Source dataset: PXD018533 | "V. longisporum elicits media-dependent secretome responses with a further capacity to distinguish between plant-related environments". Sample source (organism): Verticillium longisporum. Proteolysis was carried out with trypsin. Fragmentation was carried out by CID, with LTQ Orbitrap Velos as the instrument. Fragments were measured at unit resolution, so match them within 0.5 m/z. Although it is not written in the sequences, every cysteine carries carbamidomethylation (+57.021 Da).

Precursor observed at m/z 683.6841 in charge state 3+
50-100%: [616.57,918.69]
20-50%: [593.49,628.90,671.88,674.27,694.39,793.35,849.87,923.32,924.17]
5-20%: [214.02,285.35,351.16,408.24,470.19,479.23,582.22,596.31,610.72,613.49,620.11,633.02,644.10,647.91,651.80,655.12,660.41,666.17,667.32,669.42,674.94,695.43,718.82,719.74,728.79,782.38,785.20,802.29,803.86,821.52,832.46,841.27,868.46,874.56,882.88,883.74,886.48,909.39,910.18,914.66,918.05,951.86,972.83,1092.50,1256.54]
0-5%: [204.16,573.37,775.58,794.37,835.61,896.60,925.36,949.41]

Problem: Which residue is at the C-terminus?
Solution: Lysine, written K.

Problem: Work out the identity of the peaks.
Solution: 204.16 y2, 351.16 y3, 408.24 y4, 694.39 y7, 793.35 y8, 1092.50 y11, 582.22 y12^2, 633.02 y13^2, 718.82 y15^2, 803.86 y17^2, 882.88 y19^2, 918.69 y20^2, 214.02 b2, 285.35 b3, 613.49 b7, 886.48 b10, 1256.54 b14, 628.90 b14^2, 821.52 b18^2, 849.87 b19^2, 923.32 b20^2, 573.37 y12-H2O^2, 596.31 b7-NH3, 868.46 b10-H2O, 620.11 b14-H2O^2, 669.42 b15-H2O^2, 914.66 b20-H2O^2, 593.49 b13^2 or y6, 695.43 y7 M+1, 794.37 y8 M+1

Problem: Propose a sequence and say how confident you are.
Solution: NVASAGLATTANNAVTNAGFGK (confidence 0.99)

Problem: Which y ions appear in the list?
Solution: y2, y3, y4, y7, y8, y11, y12, y13, y15, y17, y19 and y20.